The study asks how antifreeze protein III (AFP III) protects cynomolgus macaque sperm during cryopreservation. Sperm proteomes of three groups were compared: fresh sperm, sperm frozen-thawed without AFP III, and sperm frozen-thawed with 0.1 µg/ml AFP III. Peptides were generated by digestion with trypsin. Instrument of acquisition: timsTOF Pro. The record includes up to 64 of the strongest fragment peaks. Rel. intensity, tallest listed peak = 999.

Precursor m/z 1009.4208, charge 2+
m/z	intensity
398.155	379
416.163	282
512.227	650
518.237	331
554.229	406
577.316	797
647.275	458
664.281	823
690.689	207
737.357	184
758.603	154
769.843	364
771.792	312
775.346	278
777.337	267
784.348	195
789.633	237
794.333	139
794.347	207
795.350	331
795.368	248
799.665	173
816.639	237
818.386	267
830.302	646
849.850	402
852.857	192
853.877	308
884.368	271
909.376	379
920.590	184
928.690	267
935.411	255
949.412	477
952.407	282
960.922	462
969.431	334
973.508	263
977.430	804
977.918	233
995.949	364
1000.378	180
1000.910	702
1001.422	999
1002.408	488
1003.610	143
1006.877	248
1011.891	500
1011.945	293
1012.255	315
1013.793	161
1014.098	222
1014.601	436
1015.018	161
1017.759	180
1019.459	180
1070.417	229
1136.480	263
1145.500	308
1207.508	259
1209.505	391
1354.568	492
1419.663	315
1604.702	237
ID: NAETFTFHADM(+15.99)C(+57.02)TLSEK [98%]
Theoretical neutral mass: 2016.8557 Da; Precursor error: -14.2 ppm; Intensity explained: 30%; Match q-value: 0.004; Specificity: one end was not made by the enzyme; Residues whose order the peaks leave open: A2-T6, H8-A9, L14-K17
Marked peaks: {"y5": 577.316, "y6 +C(+57.02)": 737.357, "y7 +M(+15.99)": 884.368, "y10 +HAD": 1207.508, "y11 +F": 1354.568, "y16^2": 952.407, "b6": 664.281, "b9 +FHA": 1019.459, "b13^2": 771.792, "y8-CH4SO": 935.411, "b6-NH3": 647.275, "b7-NH3": 794.333, "b9-NH3": 1002.408, "precursor-CH4SO^2": 977.430, "precursor-NH3^2": 1000.910}